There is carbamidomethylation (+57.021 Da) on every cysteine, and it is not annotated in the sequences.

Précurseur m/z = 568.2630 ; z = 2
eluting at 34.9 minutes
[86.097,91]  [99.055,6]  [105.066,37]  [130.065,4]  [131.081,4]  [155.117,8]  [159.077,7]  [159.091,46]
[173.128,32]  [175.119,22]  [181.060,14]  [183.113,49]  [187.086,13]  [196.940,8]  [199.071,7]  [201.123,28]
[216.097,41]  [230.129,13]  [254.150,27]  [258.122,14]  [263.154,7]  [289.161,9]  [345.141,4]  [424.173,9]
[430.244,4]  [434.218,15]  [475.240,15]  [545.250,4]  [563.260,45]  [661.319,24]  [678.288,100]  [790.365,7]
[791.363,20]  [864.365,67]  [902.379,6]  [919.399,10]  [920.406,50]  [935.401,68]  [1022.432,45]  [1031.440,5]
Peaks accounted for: 678.288 (y5+); 86.097 (Imm-L/I); 935.401 (y7+); 864.365 (y6+); 183.113 (b2-H2O+); 159.091 (Imm-W); 1022.432 (y8+); 563.260 (y4+); 173.128 (a2+); 201.123 (b2+); 254.150 (b3-H2O+); 175.119 (y1+); 434.218 (y3+); 258.122 (int(AW)); 230.129 (int(AW-CO)); 424.173 (y6-NH3++); 159.077 (int(SA)); 131.081 (int(SA-CO)); 545.250 (y4-H2O+)
Peptide call: LSAWDECVR
Assignment confidence: confident
Competing matches: nothing close
Modified residues: only the fixed ones | Molecular formula: C48H74N14O16S | Intensity explained: 70% | Cleavages seen: 7 of 8 | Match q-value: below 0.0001 | From protein: peptidylprolyl isomerase (SMACR_06278, A0A8S9A301) | Location: 287-295 | Species: Sordaria macrospora | Measured neutral mass: 1134.511 Da | Residues the ladder does not order: C7-V8
Further peaks fit a co-eluting peptide: SQEEWWNR, 2+, precursor 567.75. Ions: 216.097 (b2+); 289.161 (y2+); 345.141 (b3+); 475.240 (y3+); 661.319 (y4+); 790.365 (y5+); 919.399 (y6+)

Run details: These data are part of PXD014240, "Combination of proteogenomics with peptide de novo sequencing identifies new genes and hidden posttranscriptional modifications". The analysed material came from Sordaria macrospora. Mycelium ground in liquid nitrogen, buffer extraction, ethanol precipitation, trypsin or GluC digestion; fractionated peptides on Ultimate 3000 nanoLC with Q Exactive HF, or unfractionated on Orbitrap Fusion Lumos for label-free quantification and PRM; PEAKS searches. Sample details: strain: R19027 (wild type); genotype: wild type; genome: PRJNA391581; material: mycelium; time: 7 days; medium: BMM liquid medium; method: trypsin digestion, pH 8. The protease used was trypsin.